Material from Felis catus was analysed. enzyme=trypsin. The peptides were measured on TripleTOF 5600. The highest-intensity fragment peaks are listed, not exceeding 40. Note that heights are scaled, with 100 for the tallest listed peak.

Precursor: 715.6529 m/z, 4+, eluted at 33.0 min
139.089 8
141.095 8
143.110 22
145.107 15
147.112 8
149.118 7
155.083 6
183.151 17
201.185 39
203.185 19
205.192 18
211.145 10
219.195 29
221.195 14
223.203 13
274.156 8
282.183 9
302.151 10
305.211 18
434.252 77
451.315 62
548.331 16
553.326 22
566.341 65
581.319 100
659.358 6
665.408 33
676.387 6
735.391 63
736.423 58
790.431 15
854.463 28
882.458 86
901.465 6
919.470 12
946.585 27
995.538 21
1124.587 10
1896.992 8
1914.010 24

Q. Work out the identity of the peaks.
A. 581.319 [b2], 882.458 [b5], 434.252 [b1], 566.341 [y2], 735.391 [b4], 451.315 [y1], 665.408 [y3], 854.463 [a5], 946.585 [y6], 1914.010 [b11], 553.326 [a2], 995.538 [b6], 305.211 [cleaved tag], 548.331 [y2-H2O], 790.431 [int. NQK(itraq8)D], 1124.587 [b7], 1896.992 [b11-NH3], 676.387 [int. QK(itraq8)D]

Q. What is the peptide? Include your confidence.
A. (itraq8)-EFPGFLENQK(itraq8)DPLAVDK(itraq8), 99%

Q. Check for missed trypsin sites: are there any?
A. 1 found, after K10.

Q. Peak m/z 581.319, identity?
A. m/z 581.319 = b2; the first 2 residues (EF), charge 1+.